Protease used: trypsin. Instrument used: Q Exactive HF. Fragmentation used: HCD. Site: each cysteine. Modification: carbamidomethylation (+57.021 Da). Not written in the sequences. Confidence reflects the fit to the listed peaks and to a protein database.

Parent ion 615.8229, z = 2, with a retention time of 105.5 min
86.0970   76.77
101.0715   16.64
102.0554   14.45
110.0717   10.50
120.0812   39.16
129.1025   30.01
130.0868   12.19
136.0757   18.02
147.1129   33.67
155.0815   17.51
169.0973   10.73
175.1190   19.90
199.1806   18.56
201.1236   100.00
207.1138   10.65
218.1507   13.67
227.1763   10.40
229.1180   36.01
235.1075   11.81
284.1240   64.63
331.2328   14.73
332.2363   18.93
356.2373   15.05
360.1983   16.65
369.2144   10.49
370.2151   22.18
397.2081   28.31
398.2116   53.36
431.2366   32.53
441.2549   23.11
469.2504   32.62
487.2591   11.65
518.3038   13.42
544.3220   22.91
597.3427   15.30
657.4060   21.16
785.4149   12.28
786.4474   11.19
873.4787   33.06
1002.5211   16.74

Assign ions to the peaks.
201.1236 -> a(2); 86.0970 -> L/I immonium; 229.1180 -> b(2); 873.4787 -> y(8); 431.2366 -> y(4); 544.3220 -> y(5); 657.4060 -> y(6); 175.1190 -> y(1); 1002.5211 -> y(9); 360.1983 -> y(3); 101.0715 -> Q immonium; 102.0554 -> E immonium; 786.4474 -> y(7)

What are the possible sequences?
DLESELIAGQR
Estimated confidence: very high
Other contenders: none in contention